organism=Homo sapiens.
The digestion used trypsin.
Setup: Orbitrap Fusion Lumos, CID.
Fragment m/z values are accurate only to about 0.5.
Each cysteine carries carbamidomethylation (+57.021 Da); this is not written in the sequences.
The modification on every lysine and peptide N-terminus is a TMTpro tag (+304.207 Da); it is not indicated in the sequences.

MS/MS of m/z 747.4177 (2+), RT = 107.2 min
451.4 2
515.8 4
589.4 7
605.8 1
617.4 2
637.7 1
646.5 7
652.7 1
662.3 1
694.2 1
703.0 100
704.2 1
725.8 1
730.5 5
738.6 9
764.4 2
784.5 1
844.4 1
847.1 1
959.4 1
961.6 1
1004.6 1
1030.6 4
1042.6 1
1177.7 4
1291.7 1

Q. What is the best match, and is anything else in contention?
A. AQIINDAFNLA
P(correct): 0.99

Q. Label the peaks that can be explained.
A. 589.4 = a3; 617.4 = b3; 730.5 = b4; 738.6 = prec-H2O++; 1030.6 = b7; 1177.7 = b8; 1291.7 = b9

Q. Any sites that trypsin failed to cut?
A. No site was missed.